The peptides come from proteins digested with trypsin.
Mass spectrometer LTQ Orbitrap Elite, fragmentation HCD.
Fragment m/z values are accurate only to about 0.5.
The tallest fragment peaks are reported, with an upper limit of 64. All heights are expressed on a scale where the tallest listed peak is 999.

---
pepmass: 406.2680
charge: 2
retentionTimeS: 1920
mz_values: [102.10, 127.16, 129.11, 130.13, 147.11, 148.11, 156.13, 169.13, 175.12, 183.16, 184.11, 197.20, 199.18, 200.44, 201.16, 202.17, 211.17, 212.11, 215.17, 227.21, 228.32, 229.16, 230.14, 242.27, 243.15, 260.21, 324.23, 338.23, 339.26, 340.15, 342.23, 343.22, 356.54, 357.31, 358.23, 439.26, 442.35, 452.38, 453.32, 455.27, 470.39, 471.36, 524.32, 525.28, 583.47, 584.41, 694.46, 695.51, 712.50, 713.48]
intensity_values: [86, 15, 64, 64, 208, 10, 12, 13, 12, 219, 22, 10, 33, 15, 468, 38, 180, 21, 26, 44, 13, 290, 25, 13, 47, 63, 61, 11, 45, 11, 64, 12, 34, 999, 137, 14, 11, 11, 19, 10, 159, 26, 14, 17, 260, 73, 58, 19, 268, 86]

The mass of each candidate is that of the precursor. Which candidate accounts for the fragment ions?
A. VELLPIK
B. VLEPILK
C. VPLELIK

Choice A, VELLPIK. The matched b and y ions number 10 for A, 7 for B and 6 for C.

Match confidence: 99%
Fragment ions: y3 at 357.31; a2 at 201.16; b2 at 229.16; y6 at 712.50; y5 at 583.47; y1 at 147.11; b2-H2O at 211.17; y4 at 470.39; y3 iso1 at 358.23; y6 iso1 at 713.48; y5 iso1 at 584.41; y1-H2O at 129.11; b3 at 342.23; y2 at 260.21; b3-H2O at 324.23; y6-H2O at 694.46; y2-NH3 at 243.15; y3-H2O at 339.26; y4 iso1 at 471.36